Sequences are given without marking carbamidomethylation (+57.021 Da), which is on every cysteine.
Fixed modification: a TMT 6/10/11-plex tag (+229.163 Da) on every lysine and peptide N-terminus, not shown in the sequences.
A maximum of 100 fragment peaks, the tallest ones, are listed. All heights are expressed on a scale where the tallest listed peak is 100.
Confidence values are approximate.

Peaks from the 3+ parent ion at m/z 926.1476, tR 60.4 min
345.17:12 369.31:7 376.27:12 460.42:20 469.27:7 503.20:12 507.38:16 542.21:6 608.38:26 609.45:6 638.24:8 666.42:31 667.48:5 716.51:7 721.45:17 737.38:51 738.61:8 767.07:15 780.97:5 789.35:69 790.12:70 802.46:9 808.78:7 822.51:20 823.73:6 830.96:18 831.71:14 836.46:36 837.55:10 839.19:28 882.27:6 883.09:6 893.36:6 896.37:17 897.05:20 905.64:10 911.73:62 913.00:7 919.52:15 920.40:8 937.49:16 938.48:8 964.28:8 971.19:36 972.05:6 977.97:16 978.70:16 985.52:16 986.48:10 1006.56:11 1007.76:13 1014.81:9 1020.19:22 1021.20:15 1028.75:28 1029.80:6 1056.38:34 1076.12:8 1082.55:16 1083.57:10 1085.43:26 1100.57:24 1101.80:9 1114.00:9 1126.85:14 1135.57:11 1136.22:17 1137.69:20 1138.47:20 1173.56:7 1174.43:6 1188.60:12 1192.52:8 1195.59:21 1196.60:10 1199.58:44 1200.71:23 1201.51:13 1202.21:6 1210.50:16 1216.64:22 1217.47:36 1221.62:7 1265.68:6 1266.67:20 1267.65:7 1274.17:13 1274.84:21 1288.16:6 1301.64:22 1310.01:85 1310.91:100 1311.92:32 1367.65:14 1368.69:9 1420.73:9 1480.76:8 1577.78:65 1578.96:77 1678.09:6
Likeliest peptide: no reliable match
Precursor neutral mass: 2775.421 Da

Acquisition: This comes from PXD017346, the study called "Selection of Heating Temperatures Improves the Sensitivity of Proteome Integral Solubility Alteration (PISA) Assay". Sampled organism(s): Homo sapiens. Digestion protease: trypsin. Instrument and fragmentation method: Orbitrap Fusion, CID. MS2 resolution: low (0.5 m/z tolerance).